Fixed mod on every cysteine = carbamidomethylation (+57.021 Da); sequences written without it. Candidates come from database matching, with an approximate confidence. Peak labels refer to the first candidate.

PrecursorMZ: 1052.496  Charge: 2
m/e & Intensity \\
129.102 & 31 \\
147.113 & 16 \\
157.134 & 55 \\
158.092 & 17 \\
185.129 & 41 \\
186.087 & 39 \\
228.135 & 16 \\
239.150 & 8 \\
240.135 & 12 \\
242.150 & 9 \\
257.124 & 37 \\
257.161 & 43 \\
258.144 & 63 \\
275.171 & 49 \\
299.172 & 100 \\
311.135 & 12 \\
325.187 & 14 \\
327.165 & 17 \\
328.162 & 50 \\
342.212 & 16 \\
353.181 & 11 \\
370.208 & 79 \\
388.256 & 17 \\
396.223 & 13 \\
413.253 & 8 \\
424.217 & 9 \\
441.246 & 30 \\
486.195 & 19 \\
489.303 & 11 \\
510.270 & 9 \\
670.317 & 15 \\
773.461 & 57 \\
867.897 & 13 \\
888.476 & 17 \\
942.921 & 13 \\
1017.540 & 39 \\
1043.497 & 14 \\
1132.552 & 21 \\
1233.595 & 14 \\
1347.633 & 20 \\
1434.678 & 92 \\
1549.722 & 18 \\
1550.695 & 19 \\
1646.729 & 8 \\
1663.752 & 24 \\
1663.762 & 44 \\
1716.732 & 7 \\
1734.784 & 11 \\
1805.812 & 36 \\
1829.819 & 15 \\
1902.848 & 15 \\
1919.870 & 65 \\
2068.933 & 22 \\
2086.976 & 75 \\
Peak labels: {"147.113": "y1", "275.171": "y2", "1663.752": "y13", "1919.870": "y15", "185.129": "b2", "441.246": "b4", "1829.819": "b15", "129.102": "y1-H2O", "257.161": "y2-H2O", "258.144": "y2-NH3", "1646.729": "y13-NH3", "1902.848": "y15-NH3", "424.217": "b4-NH3", "157.134": "a2", "413.253": "a4", "1043.497": "parent-H2O++", "328.162": "internal AQQ"}
Ranking:
  LAQQAERYEEM(+15.99)VSFMQK 80%
  anything else 20%

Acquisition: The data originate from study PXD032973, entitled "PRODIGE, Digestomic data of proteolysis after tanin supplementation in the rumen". Organism: Medicago x varia. The enzyme used for digestion was trypsin.